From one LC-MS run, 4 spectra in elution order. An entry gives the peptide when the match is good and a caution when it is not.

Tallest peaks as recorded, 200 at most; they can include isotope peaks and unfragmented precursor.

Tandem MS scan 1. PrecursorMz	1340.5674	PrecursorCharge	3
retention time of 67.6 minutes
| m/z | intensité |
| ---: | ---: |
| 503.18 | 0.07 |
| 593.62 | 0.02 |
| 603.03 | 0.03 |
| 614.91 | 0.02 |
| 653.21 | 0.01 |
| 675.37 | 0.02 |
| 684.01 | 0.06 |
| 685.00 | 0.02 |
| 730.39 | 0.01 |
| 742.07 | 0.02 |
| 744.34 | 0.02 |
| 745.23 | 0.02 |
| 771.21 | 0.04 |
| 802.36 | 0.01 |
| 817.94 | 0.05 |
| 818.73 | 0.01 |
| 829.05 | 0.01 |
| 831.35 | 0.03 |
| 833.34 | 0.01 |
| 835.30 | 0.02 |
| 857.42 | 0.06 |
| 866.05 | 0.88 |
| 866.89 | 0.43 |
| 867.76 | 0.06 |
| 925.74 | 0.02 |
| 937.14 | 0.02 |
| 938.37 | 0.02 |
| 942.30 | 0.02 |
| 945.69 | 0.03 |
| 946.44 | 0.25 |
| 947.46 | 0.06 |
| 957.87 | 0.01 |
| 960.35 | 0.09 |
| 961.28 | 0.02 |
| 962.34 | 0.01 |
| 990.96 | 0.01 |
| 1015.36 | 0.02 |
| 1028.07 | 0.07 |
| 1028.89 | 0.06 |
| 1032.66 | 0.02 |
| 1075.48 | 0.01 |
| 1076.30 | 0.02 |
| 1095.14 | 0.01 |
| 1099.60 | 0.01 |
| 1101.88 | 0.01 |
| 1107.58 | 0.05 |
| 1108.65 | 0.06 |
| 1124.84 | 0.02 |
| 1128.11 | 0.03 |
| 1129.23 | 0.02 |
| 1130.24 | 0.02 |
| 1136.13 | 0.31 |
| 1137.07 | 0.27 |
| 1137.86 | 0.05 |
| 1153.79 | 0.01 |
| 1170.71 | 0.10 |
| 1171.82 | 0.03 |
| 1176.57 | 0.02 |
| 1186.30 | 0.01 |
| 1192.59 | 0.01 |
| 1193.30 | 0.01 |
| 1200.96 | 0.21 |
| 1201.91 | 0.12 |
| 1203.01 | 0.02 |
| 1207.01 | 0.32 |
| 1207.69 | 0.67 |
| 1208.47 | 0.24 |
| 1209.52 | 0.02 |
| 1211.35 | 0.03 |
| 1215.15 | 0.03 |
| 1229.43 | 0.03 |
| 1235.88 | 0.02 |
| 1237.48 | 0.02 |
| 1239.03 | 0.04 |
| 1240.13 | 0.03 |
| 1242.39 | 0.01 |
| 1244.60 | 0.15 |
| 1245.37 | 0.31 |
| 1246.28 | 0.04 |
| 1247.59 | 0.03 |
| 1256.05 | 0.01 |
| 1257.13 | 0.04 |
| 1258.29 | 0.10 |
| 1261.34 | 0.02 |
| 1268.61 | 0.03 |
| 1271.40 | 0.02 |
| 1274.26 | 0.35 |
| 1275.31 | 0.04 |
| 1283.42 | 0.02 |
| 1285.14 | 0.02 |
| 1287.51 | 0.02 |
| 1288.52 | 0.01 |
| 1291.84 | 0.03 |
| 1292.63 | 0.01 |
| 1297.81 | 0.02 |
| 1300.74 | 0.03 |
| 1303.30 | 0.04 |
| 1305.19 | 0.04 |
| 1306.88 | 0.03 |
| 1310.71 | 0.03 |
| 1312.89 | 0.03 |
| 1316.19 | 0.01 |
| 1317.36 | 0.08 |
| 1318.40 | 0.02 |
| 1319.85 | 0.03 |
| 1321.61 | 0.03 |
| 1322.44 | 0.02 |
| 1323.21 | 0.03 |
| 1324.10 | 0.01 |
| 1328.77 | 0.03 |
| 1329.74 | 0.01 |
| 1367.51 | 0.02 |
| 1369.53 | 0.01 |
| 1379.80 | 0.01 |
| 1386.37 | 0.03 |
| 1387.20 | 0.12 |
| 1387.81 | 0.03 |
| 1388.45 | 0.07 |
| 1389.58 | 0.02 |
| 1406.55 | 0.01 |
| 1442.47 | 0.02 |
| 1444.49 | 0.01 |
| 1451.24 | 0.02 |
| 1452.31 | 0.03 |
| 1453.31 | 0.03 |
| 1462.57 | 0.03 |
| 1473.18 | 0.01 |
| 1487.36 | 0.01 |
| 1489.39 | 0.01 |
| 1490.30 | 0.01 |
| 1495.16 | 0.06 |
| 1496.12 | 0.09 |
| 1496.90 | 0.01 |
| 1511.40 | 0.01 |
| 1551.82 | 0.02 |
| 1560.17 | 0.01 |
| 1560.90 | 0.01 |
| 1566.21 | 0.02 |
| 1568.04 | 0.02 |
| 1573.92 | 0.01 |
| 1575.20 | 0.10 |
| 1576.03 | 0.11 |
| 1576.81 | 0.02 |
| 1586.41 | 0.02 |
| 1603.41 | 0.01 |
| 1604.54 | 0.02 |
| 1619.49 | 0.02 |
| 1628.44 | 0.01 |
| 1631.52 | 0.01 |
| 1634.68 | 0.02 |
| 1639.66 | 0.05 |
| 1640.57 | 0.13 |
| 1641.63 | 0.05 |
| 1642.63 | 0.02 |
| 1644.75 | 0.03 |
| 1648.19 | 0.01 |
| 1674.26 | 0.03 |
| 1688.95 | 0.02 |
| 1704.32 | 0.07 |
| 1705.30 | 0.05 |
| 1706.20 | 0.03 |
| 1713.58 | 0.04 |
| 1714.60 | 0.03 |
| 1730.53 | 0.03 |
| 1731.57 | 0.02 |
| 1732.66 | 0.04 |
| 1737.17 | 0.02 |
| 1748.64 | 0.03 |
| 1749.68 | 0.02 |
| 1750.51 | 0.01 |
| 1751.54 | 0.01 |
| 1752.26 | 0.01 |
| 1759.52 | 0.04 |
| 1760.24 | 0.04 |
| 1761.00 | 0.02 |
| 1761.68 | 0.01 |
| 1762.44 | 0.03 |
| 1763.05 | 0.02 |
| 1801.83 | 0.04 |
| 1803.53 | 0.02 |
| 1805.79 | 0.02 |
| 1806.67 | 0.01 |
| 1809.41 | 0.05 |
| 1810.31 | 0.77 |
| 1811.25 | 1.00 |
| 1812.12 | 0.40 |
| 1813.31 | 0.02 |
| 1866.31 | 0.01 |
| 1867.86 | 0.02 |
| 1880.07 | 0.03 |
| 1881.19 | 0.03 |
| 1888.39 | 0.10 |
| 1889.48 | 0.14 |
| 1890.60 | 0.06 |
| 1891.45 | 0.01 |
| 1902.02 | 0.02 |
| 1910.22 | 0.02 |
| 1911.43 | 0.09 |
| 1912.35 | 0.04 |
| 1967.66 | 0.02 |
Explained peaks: 503.18 (y4+), 831.35 (y7+), 960.35 (y8+), 946.44 (y16++), 1028.07 (y17++), 1200.96 (y20++), 1387.20 (y23++), 1495.16 (y25++), 1575.20 (y26++), 1639.66 (y27++), 1704.32 (y28++), 1810.31 (y30++), 1274.26 (y32+++), 1247.59 (b11+), 1748.64 (b15+), 1136.13 (b19-H2O++ or y19++), 961.28 (y8+ iso1), 1749.68 (b15+ iso1)
Proposed peptide: SLSLPDEEC(cam)SEVC(cam)LEGC(cam)YC(cam)PPGLYQ(deam)DERGDC(cam)VPK
Confidence: 0.85
Lower-ranked matches: nothing close
Formula: C166H255N43O63S5
Theoretical neutral mass: 4018.6675 Da
Cleavages seen: 14 of 33

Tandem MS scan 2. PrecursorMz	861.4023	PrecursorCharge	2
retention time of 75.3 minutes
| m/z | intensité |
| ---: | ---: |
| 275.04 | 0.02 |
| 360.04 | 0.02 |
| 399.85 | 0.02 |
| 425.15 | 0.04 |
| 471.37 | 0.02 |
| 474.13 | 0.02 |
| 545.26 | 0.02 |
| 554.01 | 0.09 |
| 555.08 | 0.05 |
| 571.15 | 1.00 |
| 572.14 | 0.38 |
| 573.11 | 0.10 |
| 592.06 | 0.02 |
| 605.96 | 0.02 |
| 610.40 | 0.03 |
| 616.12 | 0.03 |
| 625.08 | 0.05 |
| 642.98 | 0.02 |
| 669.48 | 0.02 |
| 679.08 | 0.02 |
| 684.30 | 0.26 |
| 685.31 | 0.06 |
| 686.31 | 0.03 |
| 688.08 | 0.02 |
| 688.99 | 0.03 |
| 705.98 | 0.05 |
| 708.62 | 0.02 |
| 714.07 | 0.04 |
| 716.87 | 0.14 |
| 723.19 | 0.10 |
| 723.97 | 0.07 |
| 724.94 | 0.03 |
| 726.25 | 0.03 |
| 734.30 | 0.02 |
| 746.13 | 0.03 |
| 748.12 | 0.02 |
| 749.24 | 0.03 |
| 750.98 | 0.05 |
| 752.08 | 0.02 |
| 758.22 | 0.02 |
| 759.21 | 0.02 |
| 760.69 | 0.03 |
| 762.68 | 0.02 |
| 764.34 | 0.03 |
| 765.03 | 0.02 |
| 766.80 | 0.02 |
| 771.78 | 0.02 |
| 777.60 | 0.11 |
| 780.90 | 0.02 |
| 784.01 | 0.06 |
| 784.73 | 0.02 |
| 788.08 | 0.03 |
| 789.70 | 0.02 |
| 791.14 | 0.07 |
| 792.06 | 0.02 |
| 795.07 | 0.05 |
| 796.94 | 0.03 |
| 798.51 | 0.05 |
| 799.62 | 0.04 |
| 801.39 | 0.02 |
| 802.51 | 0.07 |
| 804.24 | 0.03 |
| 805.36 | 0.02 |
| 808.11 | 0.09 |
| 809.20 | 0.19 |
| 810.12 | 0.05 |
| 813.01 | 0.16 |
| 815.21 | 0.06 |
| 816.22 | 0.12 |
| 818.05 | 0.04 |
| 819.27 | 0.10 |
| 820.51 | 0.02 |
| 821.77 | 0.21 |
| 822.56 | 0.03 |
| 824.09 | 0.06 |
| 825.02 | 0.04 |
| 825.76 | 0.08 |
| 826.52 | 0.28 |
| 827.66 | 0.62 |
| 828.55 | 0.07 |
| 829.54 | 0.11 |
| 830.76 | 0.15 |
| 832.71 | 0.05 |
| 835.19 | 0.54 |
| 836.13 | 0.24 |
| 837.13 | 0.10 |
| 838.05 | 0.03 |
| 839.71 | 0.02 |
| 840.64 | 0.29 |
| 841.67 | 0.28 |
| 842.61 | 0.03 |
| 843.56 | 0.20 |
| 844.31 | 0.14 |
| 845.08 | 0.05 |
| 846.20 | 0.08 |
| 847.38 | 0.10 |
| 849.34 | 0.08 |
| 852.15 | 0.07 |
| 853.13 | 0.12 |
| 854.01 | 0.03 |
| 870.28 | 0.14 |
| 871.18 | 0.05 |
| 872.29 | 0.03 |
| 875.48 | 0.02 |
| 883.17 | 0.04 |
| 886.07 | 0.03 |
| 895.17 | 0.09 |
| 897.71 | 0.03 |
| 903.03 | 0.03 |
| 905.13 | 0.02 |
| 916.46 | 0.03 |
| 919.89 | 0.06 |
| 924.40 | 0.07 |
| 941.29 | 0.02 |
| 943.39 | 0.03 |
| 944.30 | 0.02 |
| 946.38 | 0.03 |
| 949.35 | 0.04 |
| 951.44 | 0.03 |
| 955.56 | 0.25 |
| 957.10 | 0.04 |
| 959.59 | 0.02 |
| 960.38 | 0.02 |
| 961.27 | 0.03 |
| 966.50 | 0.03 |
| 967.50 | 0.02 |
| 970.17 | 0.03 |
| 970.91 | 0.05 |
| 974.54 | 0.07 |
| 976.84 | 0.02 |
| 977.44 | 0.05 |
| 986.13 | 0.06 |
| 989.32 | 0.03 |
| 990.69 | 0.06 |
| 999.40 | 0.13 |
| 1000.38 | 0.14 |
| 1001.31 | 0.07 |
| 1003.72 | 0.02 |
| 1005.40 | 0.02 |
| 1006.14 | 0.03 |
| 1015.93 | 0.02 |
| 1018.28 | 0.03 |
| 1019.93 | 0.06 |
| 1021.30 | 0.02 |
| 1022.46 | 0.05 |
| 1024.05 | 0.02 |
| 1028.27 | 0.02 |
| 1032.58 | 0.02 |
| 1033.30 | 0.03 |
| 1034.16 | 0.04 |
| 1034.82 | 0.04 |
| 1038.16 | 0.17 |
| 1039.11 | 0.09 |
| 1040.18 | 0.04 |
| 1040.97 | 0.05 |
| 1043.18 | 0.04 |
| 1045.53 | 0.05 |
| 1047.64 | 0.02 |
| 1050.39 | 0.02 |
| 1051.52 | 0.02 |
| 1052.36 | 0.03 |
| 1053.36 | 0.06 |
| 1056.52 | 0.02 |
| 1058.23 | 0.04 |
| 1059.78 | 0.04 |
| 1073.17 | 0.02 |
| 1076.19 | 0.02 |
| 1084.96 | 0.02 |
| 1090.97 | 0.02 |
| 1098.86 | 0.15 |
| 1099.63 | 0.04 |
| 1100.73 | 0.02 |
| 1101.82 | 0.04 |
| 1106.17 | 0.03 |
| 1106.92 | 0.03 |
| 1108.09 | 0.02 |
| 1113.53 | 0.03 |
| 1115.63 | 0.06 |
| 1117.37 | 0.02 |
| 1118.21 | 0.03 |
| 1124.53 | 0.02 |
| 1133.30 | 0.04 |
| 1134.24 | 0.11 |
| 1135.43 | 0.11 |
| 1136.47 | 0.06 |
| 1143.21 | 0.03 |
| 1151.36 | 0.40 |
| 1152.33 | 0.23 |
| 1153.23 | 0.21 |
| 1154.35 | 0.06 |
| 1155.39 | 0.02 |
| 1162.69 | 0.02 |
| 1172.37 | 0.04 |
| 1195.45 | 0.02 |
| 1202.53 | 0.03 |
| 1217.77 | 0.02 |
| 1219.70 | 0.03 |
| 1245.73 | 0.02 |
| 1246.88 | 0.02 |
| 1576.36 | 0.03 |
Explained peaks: 474.13 (y4+), 571.15 (y5+), 684.30 (y6+), 870.28 (y7+), 999.40 (y8+), 723.19 (b6+), 1038.16 (b8+), 1151.36 (b9+), 835.19 (b7-NH3+), 1134.24 (b9-NH3+), 572.14 (y5+ iso1), 685.31 (y6+ iso1), 836.13 (b7-NH3+ iso1), 871.18 (y7+ iso1), 1039.11 (b8+ iso1), 1152.33 (b9+ iso1)
Proposed peptide: NSN(deam)C(cam)FVEWIPNNVK
Confidence: 0.20
Lower-ranked matches: N(deam)SNC(cam)FVEWIPNNVK (prob. 0.05)

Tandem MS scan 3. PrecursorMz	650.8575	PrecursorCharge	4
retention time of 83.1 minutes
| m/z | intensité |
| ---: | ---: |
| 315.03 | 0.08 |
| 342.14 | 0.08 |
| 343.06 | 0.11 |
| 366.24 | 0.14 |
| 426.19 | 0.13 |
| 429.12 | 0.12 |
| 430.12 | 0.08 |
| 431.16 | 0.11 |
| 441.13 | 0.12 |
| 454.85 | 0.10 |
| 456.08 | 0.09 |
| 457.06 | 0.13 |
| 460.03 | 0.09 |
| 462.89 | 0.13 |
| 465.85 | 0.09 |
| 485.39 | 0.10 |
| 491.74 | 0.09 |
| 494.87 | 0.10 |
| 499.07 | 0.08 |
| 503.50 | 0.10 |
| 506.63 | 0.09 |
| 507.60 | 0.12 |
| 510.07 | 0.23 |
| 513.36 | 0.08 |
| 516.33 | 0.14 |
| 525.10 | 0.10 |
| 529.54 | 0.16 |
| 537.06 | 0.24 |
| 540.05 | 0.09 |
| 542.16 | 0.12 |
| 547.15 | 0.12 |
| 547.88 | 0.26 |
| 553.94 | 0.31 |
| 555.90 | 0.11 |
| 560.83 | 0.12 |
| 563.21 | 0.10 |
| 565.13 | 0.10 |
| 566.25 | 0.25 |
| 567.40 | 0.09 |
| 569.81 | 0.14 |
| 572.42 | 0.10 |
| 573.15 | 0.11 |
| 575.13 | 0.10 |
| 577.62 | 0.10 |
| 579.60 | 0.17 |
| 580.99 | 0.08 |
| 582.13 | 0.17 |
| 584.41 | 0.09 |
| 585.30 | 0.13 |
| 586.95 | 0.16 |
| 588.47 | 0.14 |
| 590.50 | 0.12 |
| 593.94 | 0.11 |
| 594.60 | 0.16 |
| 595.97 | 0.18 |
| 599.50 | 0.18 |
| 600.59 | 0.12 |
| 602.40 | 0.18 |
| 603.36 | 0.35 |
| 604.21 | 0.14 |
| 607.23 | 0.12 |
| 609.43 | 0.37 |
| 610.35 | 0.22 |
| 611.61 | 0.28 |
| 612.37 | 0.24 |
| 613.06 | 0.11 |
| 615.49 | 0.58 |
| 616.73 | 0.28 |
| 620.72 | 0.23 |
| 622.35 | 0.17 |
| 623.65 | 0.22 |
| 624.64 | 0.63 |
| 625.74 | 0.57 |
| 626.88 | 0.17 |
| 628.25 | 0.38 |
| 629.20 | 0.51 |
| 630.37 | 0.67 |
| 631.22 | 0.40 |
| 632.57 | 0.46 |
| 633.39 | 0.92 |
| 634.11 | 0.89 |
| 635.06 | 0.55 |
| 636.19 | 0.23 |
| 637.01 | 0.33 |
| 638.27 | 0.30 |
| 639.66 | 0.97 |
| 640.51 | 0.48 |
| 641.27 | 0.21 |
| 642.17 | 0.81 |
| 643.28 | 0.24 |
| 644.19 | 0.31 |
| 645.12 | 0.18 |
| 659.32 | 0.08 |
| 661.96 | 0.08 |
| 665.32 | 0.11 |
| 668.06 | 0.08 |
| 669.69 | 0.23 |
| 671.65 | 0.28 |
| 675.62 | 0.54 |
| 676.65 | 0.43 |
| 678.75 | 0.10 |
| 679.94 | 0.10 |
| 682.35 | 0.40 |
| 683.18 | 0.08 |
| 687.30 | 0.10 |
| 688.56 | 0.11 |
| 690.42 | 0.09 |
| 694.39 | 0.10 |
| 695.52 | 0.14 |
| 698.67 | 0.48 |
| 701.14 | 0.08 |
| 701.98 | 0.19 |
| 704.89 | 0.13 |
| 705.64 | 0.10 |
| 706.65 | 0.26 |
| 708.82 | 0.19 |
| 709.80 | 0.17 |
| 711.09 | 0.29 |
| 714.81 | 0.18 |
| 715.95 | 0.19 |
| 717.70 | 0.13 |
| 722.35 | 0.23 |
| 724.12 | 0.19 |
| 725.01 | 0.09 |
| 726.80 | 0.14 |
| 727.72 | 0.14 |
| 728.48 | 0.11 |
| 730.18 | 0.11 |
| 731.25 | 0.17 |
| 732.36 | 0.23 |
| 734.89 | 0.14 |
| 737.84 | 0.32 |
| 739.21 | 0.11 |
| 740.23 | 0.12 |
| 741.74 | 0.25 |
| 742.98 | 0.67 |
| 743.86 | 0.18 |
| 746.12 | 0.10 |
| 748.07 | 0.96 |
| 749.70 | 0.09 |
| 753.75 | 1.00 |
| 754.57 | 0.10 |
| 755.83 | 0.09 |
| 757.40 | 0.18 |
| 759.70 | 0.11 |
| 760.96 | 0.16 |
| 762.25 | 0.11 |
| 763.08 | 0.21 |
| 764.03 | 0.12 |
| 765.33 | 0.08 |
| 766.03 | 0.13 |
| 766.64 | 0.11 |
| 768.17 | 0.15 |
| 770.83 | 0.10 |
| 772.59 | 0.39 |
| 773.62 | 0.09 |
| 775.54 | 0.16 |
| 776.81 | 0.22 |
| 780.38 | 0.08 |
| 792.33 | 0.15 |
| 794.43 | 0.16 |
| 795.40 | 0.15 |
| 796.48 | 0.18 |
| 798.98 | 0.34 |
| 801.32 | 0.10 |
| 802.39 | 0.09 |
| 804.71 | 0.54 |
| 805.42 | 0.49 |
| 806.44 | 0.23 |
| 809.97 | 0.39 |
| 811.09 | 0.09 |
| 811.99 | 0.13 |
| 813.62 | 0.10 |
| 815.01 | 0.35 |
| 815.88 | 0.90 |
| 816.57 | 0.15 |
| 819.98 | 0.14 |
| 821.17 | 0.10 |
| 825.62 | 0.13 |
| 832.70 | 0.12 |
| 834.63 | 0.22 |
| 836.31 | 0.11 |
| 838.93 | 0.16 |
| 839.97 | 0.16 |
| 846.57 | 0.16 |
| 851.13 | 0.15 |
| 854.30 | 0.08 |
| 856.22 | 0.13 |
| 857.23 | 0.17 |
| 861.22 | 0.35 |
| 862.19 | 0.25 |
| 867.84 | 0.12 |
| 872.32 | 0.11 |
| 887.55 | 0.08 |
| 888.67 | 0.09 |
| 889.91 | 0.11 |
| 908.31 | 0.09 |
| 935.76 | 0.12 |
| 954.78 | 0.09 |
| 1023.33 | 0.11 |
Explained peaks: 516.33 (y4+), 603.36 (y5+), 846.57 (y7+), 642.17 (y11++), 698.67 (y12++), 748.07 (y13++), 805.42 (y14++), 637.01 (y17+++), 780.38 (b6+), 553.94 (b9++), 604.21 (y5+ iso1)
Proposed peptide: VWNVH(cam)SVLNVLHSLVDKSNINR
Confidence: 0.20
Lower-ranked matches: (cam)-VWNVHSVLNVLHSLVDKSNINR (prob. 0.10)

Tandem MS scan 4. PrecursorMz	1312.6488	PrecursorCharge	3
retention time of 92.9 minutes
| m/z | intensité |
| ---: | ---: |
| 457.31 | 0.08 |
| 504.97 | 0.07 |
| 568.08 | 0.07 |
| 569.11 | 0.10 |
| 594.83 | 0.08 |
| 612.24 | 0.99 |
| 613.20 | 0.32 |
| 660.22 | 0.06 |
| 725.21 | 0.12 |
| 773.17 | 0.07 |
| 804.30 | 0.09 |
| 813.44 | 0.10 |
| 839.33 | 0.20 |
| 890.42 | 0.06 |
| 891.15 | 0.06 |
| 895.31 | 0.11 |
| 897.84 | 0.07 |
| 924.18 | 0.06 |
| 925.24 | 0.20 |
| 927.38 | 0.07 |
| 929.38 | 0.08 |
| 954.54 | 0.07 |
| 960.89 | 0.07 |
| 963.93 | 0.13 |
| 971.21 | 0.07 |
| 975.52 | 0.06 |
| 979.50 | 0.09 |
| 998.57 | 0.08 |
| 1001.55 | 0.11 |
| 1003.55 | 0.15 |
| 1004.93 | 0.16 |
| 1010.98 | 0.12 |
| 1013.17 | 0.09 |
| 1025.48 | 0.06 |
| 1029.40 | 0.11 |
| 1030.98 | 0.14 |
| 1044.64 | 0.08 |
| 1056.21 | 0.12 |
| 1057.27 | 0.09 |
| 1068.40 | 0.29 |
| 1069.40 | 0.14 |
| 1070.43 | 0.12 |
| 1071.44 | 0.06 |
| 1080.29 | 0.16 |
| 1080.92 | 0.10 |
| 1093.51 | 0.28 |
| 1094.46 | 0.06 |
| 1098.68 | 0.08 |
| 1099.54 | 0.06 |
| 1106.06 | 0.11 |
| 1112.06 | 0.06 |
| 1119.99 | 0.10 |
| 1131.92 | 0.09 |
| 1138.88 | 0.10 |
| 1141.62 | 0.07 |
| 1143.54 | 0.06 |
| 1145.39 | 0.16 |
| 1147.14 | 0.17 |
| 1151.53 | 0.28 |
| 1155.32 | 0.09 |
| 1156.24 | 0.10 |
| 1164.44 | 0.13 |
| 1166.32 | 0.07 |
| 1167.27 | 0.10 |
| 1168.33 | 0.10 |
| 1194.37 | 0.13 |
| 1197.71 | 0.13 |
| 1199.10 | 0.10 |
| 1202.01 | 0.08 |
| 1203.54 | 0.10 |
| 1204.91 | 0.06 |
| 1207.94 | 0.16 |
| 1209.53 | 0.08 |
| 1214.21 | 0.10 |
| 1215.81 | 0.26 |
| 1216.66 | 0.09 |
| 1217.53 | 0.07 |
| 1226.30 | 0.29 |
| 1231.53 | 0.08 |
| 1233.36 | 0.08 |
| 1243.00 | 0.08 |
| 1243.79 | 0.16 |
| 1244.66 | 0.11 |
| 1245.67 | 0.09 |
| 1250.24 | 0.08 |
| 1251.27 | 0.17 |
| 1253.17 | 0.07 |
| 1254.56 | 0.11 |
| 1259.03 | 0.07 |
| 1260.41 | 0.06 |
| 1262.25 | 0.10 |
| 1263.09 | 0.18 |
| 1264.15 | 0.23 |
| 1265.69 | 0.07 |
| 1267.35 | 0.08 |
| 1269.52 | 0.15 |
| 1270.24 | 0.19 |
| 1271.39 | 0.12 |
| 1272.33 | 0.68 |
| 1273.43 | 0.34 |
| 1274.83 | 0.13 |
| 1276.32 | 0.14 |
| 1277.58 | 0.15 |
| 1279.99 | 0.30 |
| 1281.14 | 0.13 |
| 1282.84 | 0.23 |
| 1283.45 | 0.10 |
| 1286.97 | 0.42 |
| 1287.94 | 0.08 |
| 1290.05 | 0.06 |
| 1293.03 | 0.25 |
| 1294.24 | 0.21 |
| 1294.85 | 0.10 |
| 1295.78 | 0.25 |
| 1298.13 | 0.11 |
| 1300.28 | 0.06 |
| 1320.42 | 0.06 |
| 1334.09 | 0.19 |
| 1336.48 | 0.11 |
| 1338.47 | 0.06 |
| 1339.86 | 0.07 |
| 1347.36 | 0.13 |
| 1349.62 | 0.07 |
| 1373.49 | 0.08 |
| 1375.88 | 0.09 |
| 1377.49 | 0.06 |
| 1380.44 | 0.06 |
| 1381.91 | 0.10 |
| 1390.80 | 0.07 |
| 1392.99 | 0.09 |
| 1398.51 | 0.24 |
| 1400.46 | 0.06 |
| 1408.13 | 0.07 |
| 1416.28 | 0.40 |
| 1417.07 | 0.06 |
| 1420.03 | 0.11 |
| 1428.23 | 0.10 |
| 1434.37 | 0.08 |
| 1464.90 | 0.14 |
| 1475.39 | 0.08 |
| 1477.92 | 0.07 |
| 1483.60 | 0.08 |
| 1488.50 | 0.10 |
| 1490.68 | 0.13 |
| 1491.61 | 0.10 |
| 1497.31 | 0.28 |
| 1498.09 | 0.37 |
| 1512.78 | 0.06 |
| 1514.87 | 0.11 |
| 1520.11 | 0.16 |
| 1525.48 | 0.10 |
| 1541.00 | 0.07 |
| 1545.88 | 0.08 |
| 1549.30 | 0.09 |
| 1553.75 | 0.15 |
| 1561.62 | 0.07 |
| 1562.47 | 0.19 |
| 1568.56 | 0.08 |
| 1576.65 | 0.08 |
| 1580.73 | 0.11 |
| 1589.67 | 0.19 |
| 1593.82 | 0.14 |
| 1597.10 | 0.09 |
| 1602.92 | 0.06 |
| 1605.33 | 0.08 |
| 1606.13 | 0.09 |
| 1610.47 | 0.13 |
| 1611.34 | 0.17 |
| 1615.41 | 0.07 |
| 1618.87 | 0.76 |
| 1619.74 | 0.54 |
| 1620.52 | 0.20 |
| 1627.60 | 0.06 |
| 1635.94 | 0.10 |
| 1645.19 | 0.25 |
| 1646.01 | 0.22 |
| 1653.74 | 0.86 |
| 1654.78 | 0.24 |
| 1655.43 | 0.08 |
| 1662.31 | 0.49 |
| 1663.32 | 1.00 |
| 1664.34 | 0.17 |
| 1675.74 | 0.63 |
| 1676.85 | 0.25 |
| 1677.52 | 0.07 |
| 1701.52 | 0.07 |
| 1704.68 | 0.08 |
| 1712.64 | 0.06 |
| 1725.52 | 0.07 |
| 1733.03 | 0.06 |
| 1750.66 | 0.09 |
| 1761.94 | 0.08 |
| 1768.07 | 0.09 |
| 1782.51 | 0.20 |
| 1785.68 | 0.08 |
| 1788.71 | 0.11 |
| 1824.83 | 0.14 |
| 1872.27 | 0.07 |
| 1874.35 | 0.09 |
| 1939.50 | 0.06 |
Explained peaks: 612.24 (y5+), 839.33 (y7+), 954.54 (y8+), 1272.33 (y21++), 1416.28 (y24++), 1498.09 (y25++), 1562.47 (y26++), 1675.74 (y28++), 1725.52 (y29++), 1782.51 (y30++), 813.44 (b7+), 1334.09 (b22++), 1434.37 (b24++), 1549.30 (b26++), 1768.07 (b30++), 1824.83 (b31++), 1653.74 (b28-H2O++), 1151.53 (y19++ or y10-NH3+), 1269.52 (y11+ or b21++), 613.20 (y5+ iso1)
Proposed peptide: ENENVINEYSSILEDQRLYIDETVN(deam)DNIPLNLR
Confidence: 0.55
Lower-ranked matches: ENENVINEYSSILEDQRLYIDETVNDNIPLNLR via the M+1 peak (prob. 0.20)

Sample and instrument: Protein digestion was performed with trypsin. Dissociation method: CID. Fragment tolerance: 0.5 m/z.